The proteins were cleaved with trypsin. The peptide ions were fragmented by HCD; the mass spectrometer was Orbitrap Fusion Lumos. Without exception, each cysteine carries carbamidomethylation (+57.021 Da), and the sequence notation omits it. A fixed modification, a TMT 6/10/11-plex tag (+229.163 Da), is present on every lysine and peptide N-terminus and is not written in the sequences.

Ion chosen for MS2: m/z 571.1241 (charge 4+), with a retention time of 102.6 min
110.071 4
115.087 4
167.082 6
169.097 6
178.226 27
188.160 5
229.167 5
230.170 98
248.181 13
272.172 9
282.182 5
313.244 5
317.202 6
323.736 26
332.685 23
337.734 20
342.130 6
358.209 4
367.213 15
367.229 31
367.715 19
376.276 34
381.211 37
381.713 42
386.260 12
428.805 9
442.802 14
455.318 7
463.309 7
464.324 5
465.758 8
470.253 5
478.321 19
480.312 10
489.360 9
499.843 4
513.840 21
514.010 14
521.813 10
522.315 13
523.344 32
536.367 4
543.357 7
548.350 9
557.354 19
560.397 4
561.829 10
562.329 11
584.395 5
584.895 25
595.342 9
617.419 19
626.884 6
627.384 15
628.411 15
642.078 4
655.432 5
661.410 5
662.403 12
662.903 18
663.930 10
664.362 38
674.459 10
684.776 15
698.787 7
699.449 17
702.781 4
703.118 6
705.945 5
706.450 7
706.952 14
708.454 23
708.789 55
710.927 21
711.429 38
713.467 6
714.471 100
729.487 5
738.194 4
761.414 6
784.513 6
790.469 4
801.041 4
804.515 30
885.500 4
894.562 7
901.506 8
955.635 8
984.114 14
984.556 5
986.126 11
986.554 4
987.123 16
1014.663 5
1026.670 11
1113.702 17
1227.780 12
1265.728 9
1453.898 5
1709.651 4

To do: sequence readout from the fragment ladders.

At charge 4+, a precursor m/z of 571.1241 gives a neutral mass of 2280.467 Da.

For the y series, read from the C-terminus and start from water plus a proton (19.018):
y1 376.276: +357.258 = K(+229.16)
y2 489.360: +113.084 = L/I
y3 560.397: +71.037 = A
y4 617.419: +57.022 = G
y5 714.471: +97.052 = P
From the final y ion to the whole peptide (MH+): 1567.00 = an unassigned stretch

b ladder, starting at 1.007 for a proton, read from the N-terminus:
b1 317.202: +316.195 = S with the terminal +229.16
b2 674.459: +357.257 = K(+229.16)
b 955.635: +281.176 = an unassigned stretch
b 1026.670: +71.035 = A
b 1113.702: +87.032 = S

Given the precursor mass, the b ion at 1113.702 and the y ion at 714.471 break bonds that are 454.31 apart: a gap consistent with K(+229.16) + P

Combined: SK[gap 281.176]AS[gap 454.31]PGALK. These steps give only the mass of each gap. L stands for leucine or isoleucine, which have the same mass.

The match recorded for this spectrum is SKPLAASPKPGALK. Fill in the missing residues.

PLA weighs 281.174, for the gap of 281.176.
PK[+229.1629] weighs 454.311, for the gap of 454.31.
Calculated mass 2280.470 Da; observed 2280.467 Da.

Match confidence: firm
Ion assignments:
ion	m/z
y(1)+	376.276
y(2)+	489.360
y(3)+	560.397
y(4)+	617.419
y(5)+	714.471
y(6)++	536.367
y(7)++	584.895
y(8)++	628.411
y(9)++	663.930
y(10)++	699.449
y(12)++	804.515
b(1)+	317.202
b(2)+	674.459
b(2)++	337.734
b(3)++	386.260
b(4)++	442.802
b(5)+	955.635
b(5)++	478.321
b(6)+	1026.670
b(6)++	513.840
b(7)+	1113.702
b(7)++	557.354
b(9)++	784.513
b(9)+++	523.344
b(7)-H2O++	548.350
int. PLA	282.182
whole tag	230.170